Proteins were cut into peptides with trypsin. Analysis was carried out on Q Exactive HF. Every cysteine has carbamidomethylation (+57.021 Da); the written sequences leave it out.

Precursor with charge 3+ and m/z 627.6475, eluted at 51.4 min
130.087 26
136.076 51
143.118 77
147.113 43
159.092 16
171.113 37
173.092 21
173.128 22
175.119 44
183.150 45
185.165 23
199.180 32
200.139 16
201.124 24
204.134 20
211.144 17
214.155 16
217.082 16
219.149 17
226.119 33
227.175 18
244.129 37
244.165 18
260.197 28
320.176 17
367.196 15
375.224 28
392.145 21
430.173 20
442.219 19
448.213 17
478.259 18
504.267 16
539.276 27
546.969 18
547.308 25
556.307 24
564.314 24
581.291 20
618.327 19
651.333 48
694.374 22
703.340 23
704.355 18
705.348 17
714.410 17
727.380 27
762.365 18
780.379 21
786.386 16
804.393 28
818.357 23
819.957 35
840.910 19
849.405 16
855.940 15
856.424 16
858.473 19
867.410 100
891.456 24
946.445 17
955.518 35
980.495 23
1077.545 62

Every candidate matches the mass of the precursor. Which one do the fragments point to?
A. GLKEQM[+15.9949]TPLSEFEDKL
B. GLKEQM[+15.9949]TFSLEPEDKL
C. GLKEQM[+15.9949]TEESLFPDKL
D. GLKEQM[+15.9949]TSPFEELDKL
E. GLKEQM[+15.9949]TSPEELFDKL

Choice A, GLKEQM[+15.9949]TPLSEFEDKL.

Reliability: firm
Assigned peaks: y2 +KL at 260.197, y3 +D at 375.224, y4 +E at 504.267, y5 +F at 651.333, y6 +E at 780.379, y7 +S at 867.410, y8 +L at 980.495, y9 +P at 1077.545, y9(2+) at 539.276, b2 +GL at 171.113, b5 +KEQ at 556.307, b6 +M[+15.9949] at 703.340, b7 +T at 804.393, y6-18 at 762.365, y7-18 at 849.405, y10-17(2+) at 581.291, b7-18 at 786.386, b8-18(2+) at 442.219, a2 at 143.118, int FED at 392.145